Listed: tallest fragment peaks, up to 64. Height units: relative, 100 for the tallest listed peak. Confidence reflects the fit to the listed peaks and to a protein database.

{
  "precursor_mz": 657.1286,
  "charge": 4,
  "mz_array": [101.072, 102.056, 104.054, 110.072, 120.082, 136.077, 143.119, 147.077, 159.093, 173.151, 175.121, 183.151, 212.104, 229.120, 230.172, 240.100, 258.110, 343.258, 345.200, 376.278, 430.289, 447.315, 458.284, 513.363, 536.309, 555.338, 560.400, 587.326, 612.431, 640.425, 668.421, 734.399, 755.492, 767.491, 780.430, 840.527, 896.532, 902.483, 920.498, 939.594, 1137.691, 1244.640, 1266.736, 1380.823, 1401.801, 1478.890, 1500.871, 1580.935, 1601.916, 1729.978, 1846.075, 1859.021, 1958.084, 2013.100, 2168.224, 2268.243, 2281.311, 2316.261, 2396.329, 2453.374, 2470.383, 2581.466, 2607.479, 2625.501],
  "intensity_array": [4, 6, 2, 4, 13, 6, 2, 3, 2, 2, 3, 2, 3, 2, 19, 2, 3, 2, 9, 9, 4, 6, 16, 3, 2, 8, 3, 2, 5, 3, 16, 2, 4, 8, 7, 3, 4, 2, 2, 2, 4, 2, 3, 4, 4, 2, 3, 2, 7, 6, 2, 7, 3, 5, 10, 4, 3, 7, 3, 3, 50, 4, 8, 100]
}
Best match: [+229.1629]-DIPIVEQTVLEK[+229.1629]PFC[+57.0215]K[+229.1629] + a sodium ion in place of a proton (+21.982 Da) (site open)
Confidence: very likely
Protein match: Intracellular poly(3-hydroxybutyrate) depolymerase (phaZ1, Q0KCI0)
Location: 73-88
Taxon: Cupriavidus necator
Peaks accounted for:
y1	376.28
y2	536.31
y4	780.43
y5	1137.69
y7	1401.80
y8	1500.87
y9	1601.92
y10	1729.98
y11	1859.02
y12	1958.08
y14	2168.22
y15	2281.31
b1	345.20
b2	458.28
b3	555.34
b4	668.42
b5	767.49
b6	896.53
b12	1846.08
a2	430.29
a4	640.43
precursor	2625.50
Imm-Q	101.07
Imm-E	102.06
Imm-F	120.08
intact tag	230.17

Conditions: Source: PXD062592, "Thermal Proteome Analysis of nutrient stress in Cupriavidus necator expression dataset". Species sampled: Cupriavidus necator H16. Sample conditions: strain: H16; material: cells. Digestion protease: trypsin. Note that the instrument was Q Exactive. The software merged each recognised isotope cluster into one peak at charge 1.